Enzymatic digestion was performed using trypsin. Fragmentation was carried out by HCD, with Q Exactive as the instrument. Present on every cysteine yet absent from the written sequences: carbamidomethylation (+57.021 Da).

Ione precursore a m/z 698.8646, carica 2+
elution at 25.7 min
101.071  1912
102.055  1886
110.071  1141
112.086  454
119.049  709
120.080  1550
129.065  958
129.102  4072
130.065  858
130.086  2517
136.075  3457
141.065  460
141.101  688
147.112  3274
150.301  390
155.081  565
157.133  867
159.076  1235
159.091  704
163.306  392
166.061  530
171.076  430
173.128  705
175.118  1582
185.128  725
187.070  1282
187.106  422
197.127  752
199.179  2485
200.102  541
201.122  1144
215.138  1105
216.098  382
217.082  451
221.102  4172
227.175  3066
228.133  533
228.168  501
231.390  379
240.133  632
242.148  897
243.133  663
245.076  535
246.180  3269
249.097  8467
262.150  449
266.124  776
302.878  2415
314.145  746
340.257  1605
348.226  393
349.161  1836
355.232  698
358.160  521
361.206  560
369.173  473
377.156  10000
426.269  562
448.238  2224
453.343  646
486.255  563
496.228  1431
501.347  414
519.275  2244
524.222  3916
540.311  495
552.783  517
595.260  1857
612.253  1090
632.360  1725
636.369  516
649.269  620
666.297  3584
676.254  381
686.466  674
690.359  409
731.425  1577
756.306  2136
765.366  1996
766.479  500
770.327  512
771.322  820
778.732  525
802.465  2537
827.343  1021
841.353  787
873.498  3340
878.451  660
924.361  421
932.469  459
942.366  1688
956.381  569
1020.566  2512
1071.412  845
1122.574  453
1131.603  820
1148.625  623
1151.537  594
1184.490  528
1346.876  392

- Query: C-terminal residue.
  That is lysine (K).

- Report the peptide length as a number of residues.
  13 residues long.

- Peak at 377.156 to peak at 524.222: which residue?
  The two peaks differ by 147.066; this matches phenylalanine (F), residue mass 147.068.

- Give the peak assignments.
  377.156  b3
249.097  b2
221.102  a2
129.102  y1-H2O
524.222  b4
666.297  b6
873.498  y9
147.112  y1
246.180  y2
802.465  y8
130.086  y1-NH3
1020.566  y10
519.275  y5
448.238  y4
765.366  b7
101.071  immonium Q
595.260  b5
349.161  a3
632.360  y6
731.425  y7
120.080  immonium F
496.228  a4
159.076  internal AS
110.071  immonium H
242.148  internal AAV
157.133  internal LA-CO
1131.603  y11-NH3
266.124  internal HQ
185.128  internal LA
355.232  internal AAVL
878.451  b8
1148.625  y11
649.269  b6-NH3
1151.537  b11
361.206  y3
228.168  y2-H2O
141.065  internal AS-H2O

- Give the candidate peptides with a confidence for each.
  [Gln->pyro-Glu]-QHQFAAVLASDVK [0.99]

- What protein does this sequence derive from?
  Nebulette (Nebl, B7ZCI2), residues 256 to 268.